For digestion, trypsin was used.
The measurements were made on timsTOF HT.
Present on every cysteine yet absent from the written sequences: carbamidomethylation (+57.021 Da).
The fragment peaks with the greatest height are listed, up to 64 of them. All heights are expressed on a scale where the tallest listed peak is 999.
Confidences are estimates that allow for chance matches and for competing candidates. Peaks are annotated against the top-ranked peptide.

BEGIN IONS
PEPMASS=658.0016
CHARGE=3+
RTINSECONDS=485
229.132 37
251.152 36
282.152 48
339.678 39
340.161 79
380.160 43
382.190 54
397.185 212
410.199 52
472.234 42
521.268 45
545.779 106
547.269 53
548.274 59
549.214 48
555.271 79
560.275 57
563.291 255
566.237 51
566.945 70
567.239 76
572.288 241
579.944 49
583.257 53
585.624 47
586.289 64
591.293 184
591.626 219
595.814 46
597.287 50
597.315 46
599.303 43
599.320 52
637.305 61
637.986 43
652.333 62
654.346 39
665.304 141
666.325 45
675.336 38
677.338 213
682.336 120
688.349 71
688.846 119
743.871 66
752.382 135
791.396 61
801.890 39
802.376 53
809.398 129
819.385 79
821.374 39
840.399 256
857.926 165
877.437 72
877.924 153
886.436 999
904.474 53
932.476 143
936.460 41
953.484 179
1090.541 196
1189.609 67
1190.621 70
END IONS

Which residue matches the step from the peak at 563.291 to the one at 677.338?
The spacing comes out at 114.047. That corresponds to asparagine (N), residue mass 114.043.

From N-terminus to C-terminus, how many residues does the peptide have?
16 residues long.

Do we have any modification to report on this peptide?
None to report.

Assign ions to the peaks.
563.291 [y4]; 282.152 [y4(2+)]; 677.338 [y5]; 840.399 [y6]; 953.484 [y7]; 1090.541 [y8]; 545.779 [y8(2+)]; 1189.609 [y9]; 688.349 [y10(2+)]; 752.382 [y11(2+)]; 809.398 [y12(2+)]; 857.926 [y13(2+)]; 572.288 [y13(3+)]; 886.436 [y14(2+)]; 591.293 [y14(3+)]; 936.460 [y7-NH3]; 743.871 [y11-NH3(2+)]; 877.924 [y14-NH3(2+)]; 251.152 [internal HL]; 340.161 [internal PNQ]; 397.185 [internal GPNQ]; 591.626 [y14(3+) 13C]; 688.846 [y10(2+) 13C]; 1190.621 [y9 13C]

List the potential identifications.
1. TVGPNQWVHLYNPQYR | confident, 99%